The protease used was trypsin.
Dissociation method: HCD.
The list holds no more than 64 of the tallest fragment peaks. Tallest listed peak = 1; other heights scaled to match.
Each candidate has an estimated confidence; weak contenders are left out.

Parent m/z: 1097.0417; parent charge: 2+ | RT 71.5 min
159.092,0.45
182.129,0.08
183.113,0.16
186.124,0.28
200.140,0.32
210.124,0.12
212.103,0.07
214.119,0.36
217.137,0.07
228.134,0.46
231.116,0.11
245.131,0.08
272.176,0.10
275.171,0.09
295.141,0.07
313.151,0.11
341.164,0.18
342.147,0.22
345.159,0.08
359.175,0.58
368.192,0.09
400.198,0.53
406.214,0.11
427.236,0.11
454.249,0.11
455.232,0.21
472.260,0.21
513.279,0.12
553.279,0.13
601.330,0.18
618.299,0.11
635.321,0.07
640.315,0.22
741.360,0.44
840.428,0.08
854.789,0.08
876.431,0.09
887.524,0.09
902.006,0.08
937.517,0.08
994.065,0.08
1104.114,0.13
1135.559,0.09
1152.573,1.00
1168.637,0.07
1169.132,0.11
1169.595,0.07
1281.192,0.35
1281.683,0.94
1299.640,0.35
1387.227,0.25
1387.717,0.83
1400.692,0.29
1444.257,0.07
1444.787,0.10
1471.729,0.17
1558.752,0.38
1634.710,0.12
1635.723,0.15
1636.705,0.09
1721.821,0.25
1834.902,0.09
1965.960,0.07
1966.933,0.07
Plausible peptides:
  QVMLYSATFPNTVTSFMQK (confidence 99%)
Modifications: none
Calculated monoisotopic mass: 2192.0646 Da
Mass error: +1.9 ppm
Intensity explained: 52%
Cleavages seen: 14 of 18
Precursor neutral mass: 2192.069 Da
Order taken from the database: Q1-V2, P10-T12, Q18-K19
Fragment ions: a2 at 200.140; b2-18 at 210.124; PN internal at 212.103; ML-28 internal at 217.137; b2 at 228.134; VM internal at 231.116; ML internal at 245.131; y2 at 275.171; PNT-18 internal at 295.141; PNT internal at 313.151; b3-18 at 341.164; b3-17 at 342.147; b3 at 359.175; y3 at 406.214; b4-18 at 454.249; b4-17 at 455.232; b4 at 472.260; y4 at 553.279; b5-17 at 618.299; b5 at 635.321; y5 at 640.315; y6 at 741.360; y7 at 840.428; b8-18 at 876.431; y10 at 1152.573; y11 at 1299.640; y12 at 1400.692; y13 at 1471.729; y14 at 1558.752; y15 at 1721.821; y16 at 1834.902; y17 at 1965.960